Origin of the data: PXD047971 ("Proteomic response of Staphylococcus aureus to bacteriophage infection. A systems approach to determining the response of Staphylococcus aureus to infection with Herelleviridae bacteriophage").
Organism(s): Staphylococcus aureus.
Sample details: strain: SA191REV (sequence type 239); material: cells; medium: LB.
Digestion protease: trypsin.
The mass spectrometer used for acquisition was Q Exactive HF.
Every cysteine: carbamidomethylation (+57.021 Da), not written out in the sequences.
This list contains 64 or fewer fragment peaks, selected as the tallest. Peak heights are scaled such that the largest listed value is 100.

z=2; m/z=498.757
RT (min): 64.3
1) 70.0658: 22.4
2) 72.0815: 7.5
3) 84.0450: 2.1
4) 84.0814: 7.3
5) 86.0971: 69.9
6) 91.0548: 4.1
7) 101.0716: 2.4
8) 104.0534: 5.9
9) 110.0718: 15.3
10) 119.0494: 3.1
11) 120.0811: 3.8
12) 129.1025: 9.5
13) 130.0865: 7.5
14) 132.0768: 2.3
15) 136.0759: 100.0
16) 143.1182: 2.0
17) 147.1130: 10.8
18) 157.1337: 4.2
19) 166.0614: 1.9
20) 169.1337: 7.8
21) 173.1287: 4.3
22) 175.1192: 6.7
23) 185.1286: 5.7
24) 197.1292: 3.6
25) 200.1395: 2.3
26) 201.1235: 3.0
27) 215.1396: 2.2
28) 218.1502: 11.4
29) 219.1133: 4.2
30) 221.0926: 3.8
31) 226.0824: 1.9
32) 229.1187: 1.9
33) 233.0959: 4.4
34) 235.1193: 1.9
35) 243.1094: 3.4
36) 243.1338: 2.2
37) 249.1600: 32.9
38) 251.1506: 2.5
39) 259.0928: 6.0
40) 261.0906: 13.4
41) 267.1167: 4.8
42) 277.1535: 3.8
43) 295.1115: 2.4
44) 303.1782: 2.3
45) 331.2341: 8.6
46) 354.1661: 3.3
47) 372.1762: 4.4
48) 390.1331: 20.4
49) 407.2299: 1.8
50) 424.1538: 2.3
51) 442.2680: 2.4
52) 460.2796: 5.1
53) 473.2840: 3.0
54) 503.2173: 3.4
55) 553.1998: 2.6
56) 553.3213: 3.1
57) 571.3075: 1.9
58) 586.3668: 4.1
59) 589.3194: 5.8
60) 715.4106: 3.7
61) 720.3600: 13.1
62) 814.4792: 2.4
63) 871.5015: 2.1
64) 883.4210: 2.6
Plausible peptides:
  LYMEELAK - 0.99
Modified residues: none
Theoretical neutral mass: 995.4998 Da
Bond coverage: 7 of 7
Protein match: L-threonine dehydratase catabolic TdcB (tdcB, Q99U50)
Species: Staphylococcus aureus
Residues whose order the peaks leave open: none
Fragment matches:
mz,ion
84.0450,E-H2O immonium
84.0814,K-NH3 immonium
86.0971,L/I immonium
104.0534,M immonium
129.1025,y1-H2O
130.0865,y1-NH3
136.0759,Y immonium
147.1130,y1
157.1337,internal LA-CO
185.1286,internal LA
200.1395,y2-H2O
201.1235,y2-NH3
215.1396,internal EL-CO
218.1502,y2
233.0959,internal ME-CO
243.1338,internal EL
249.1600,a2
259.0928,internal EE
261.0906,internal ME
267.1167,internal YM-CO
277.1535,b2
295.1115,internal YM
331.2341,y3
354.1661,internal EEL-H2O
372.1762,internal EEL
390.1331,internal MEE
424.1538,internal YME
442.2680,y4-H2O
460.2796,y4
503.2173,internal MEEL
553.1998,internal YMEE
571.3075,y5-H2O
589.3194,y5
720.3600,y6
883.4210,y7